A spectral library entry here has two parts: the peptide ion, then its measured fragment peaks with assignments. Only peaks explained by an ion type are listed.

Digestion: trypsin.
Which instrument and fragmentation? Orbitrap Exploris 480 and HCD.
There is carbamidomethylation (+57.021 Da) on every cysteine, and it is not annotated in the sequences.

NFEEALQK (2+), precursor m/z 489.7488
{234.124, 100} = a2
{120.081, 83} = imm(F)
{717.377, 77} = y6
{588.335, 56} = y5
{129.102, 45} = y1-H2O
{147.113, 44} = y1
{258.145, 31} = y2-NH3
{459.293, 29} = y4
{275.172, 27} = y2
{699.367, 25} = y6-H2O
{130.086, 24} = y1-NH3
{245.093, 21} = b2-NH3
{257.161, 18} = y2-H2O
{388.255, 18} = y3
{330.129, 17} = int. EEA
{570.324, 17} = y5-H2O
{262.119, 14} = b2
{249.124, 11} = int. FE-CO
{242.150, 10} = int. LQ
{312.119, 9} = int. EEA-H2O
{864.443, 9} = y7
{277.118, 8} = int. FE
{443.213, 7} = int. EEAL
{359.193, 7} = y6²⁺
{391.162, 7} = b3
{259.092, 6} = int. EE
{313.187, 5} = int. ALQ
Posterior probability: 99%

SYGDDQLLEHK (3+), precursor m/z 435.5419
{223.108, 100} = a2
{136.076, 60} = imm(Y)
{110.071, 59} = imm(H)
{129.102, 26} = y1-H2O
{526.298, 24} = y4
{284.172, 22} = y2
{147.113, 20} = y1
{639.382, 17} = y5
{244.093, 15} = int. DQ
{130.086, 12} = y1-NH3
{413.214, 10} = y3
{395.204, 10} = y3-H2O
{266.162, 10} = y2-H2O
{173.056, 10} = int. GD
{750.413, 7} = y6-NH3
{267.109, 7} = int. EH
{527.761, 7} = y9²⁺
{288.083, 7} = int. GDD
{375.711, 7} = y6-NH3²⁺
{249.098, 6} = int. EH-H2O
{882.467, 6} = y7
{145.060, 5} = int. GD-CO
{380.192, 5} = int. LEH
{251.103, 5} = b2
{416.141, 4} = int. GDDQ
Posterior probability: 99%

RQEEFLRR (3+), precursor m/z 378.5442
{175.119, 100} = y1
{372.869, 67} = precursor-NH3³⁺
{120.081, 64} = imm(F)
{489.262, 44} = y7²⁺
{543.252, 40} = b4
{296.190, 36} = y4²⁺
{427.278, 31} = y3-NH3
{414.209, 31} = b3
{112.087, 30} = imm(R-NH3)
{480.751, 23} = y7-NH3²⁺
{480.256, 20} = b7²⁺
{360.712, 20} = y5²⁺
{314.194, 18} = y2-NH3
{574.346, 17} = y4-NH3
{285.168, 17} = b2
{515.257, 14} = a4
{690.319, 13} = b5
{158.093, 11} = y1-NH3
{157.109, 11} = y1-H2O
{425.232, 11} = y6²⁺
{386.215, 11} = a3
{526.226, 8} = b4-NH3
Posterior probability: 99%

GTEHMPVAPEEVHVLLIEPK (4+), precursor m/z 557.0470
{244.166, 100} = y2
{340.259, 92} = int. LLI
{701.900, 44} = y12²⁺
{110.071, 40} = imm(H)
{129.102, 39} = y1-H2O
{752.339, 29} = b7
{147.113, 29} = y1
{592.272, 29} = int. PEEVH
{712.460, 24} = y6
{355.198, 24} = y3-H2O
{468.270, 23} = y12³⁺
{356.145, 22} = int. PEE
{948.588, 22} = y8
{691.341, 22} = int. PEEVHV
{439.328, 20} = int. VLLI
{811.528, 18} = y7
{226.155, 17} = y2-H2O
{599.376, 16} = y5
{425.178, 15} = b4
{823.377, 14} = b8
{455.214, 14} = int. PEEV
{653.269, 12} = b6
{737.421, 12} = y13²⁺
{159.076, 12} = b2
{130.086, 11} = y1-NH3
Posterior probability: 99%